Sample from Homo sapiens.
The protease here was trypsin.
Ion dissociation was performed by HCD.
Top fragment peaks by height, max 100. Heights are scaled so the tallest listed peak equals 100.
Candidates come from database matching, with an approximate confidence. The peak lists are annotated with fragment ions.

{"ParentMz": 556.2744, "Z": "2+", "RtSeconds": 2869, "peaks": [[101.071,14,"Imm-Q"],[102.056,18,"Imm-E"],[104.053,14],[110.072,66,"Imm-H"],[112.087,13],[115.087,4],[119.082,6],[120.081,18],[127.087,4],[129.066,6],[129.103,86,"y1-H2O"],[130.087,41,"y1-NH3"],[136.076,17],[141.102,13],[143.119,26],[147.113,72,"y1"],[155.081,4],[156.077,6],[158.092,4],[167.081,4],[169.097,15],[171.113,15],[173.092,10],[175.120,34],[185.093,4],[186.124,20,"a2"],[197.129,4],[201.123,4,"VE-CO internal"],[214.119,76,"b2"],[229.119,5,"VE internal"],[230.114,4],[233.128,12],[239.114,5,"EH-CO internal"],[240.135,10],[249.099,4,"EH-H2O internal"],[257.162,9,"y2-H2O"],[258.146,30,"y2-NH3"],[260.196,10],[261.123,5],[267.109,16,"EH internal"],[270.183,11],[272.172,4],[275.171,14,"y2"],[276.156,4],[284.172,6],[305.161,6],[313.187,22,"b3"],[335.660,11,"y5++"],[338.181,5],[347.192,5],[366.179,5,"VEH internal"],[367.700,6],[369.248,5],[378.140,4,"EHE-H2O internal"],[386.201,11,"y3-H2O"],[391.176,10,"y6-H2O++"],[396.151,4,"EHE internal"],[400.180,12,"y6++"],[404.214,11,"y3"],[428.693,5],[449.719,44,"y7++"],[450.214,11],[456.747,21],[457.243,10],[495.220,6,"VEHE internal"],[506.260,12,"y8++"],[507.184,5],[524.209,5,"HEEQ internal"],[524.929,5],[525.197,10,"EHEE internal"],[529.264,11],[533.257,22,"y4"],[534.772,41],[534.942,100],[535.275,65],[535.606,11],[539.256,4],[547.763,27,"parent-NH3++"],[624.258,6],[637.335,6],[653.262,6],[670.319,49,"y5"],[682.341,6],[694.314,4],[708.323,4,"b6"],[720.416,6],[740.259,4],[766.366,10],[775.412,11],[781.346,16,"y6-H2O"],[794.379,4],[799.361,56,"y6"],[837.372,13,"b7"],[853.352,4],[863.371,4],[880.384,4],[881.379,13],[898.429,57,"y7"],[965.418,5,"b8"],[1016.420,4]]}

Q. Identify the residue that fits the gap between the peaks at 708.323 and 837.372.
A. Peak-to-peak difference 129.049; matches glutamate (E), residue mass 129.043.

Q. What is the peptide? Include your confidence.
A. (+43.01)-GIVEHEEQK (confidence 99%)

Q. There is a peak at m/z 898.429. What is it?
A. The peak at m/z 898.429 is the ion y7, which here means the last 7 residues (VEHEEQK), charge 1+.